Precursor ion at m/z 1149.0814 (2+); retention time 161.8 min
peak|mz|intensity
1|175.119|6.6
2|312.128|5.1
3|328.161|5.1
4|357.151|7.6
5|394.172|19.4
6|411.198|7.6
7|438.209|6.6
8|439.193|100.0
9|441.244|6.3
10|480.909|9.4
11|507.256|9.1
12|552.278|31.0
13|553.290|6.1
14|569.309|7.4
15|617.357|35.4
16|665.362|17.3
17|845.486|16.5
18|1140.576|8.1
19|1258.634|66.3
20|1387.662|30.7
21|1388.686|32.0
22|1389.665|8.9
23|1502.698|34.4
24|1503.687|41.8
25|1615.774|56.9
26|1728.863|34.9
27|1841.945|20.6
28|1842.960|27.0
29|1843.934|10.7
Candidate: QGGNVLLLDEPSNDLDVETLR
Assignment confidence: secure
Modified residues: none | Theoretical neutral mass: 2296.1547 Da | Error: -2.8 ppm | Share of listed intensity explained: 77% | Organism: Pseudomonas aeruginosa | Order not fixed by the main ion series: Q1-N4, P11-D14, L15-D16, V17-L20
Annotation:
ion	m/z
y_1	175.119
internal GGNV	328.161
b_4	357.151
b_5-H2O	438.209
b_5-NH3	439.193
b_6-NH3	552.278
b_6	569.309
y_5	617.357
b_7-NH3	665.362
y_7	845.486
p-NH3 2+	1140.576
y_11	1258.634
y_12	1387.662
y_13	1502.698
y_14	1615.774
y_15	1728.863
y_16	1841.945
y_16 isotope	1842.960

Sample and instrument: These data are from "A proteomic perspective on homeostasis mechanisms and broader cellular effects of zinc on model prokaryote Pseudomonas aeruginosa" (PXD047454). Organism of origin: Pseudomonas aeruginosa PAO1. Recorded for this sample: material: cells; medium: M9 minimal medium; time: 16 h (mid-log phase). The protease used was trypsin. The spectra were recorded on Q Exactive.